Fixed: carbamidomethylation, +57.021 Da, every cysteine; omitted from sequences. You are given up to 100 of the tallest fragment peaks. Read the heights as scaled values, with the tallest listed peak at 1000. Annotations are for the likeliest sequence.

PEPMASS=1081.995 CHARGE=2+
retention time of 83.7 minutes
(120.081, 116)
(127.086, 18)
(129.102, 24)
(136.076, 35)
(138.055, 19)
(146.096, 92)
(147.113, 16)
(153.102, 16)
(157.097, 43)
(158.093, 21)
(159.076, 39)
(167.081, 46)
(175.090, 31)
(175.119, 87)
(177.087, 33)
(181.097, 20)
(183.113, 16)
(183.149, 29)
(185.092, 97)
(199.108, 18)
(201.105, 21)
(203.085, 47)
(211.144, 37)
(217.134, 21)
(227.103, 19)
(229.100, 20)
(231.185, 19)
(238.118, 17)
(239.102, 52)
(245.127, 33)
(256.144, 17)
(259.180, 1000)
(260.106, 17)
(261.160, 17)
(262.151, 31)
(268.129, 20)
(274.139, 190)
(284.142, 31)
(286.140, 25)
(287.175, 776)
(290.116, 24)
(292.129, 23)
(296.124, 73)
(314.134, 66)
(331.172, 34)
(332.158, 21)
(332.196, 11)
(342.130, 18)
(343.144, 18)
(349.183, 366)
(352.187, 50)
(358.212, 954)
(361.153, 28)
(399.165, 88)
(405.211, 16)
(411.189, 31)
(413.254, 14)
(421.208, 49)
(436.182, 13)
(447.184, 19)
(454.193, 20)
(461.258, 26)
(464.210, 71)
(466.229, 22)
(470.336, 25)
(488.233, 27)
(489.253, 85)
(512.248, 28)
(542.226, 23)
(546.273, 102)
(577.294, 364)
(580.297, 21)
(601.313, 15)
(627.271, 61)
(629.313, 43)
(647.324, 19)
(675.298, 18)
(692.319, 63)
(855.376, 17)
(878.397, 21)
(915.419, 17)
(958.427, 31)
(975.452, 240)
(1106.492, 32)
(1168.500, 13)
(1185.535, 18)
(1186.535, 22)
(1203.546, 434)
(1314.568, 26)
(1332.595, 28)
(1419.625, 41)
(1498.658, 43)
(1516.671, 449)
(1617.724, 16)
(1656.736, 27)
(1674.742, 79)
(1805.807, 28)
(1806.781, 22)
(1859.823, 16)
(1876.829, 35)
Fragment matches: {"y(1) +R": 175.119, "y(2) +S": 262.151, "y(3) +S": 349.183, "y(4) +D": 464.210, "y(5) +L": 577.294, "y(6) +D": 692.319, "y(7) +W": 878.397, "y(8) +P": 975.452, "y(9) +M": 1106.492, "y(10) +P": 1203.546, "y(11) +E": 1332.595, "y(12) +S": 1419.625, "y(13) +P": 1516.671, "y(14) +T": 1617.724, "y(15) +G": 1674.742, "y(17) +AM": 1876.829, "b(2) +[Delta:H(2)C(2)]-FL": 287.175, "b(3) +A": 358.212, "b(4) +M": 489.253, "b(5) +G": 546.273, "b(6) +T": 647.324, "y(1)-NH3": 158.093, "y(2)-NH3": 245.127, "y(3)-H2O": 331.172, "y(3)-NH3": 332.158, "y(4)-NH3": 447.184, "y(6)-NH3": 675.298, "y(8)-NH3": 958.427, "y(10)-H2O": 1185.535, "y(11)-H2O": 1314.568, "y(13)-H2O": 1498.658, "y(15)-H2O": 1656.736, "b(6)-H2O": 629.313, "a(1)": 146.096, "a(2)": 259.180, "a(4)": 461.258, "internal-PS-CO": 157.097, "internal-GT": 159.076, "internal-PS-H2O": 167.081, "internal-AM-CO": 175.090, "internal-TP-H2O": 181.097, "internal-PS": 185.092, "internal-TP": 199.108, "internal-PM-CO": 201.105, "internal-AM": 203.085, "internal-EP": 227.103, "internal-PM": 229.100, "internal-PW-CO": 256.144, "internal-AMG": 260.106, "internal-TPS-H2O": 268.129, "internal-PW": 284.142, "internal-TPS": 286.140, "internal-MGT": 290.116, "internal-PSE-H2O": 296.124, "internal-PSE": 314.134, "internal-AMGT": 361.153, "internal-PWD": 399.165, "internal-PSEP": 411.189, "internal-PWDL": 512.248, "internal-PSEPM": 542.226, "immonium F": 120.081, "y(10)-H2O iso1": 1186.535}
Proposed sequence: [Delta:H(2)C(2)]-FLAMGTPSEPMPWDLDSSR (probable, 85%)
Matched intensity: 86%
Cleavages seen: 17 of 18
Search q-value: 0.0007
Protein match: Lipoprotein (TDE_2211, Q73KK7)
Location: 65-83
Protein's organism: Treponema denticola

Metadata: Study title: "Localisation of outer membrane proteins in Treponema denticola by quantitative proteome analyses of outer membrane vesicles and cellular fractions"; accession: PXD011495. The sample was taken from Treponema denticola ATCC 35405. Recorded for this sample: strain: ATCC 35405. enzyme=trypsin. Acquisition was done on Q Exactive.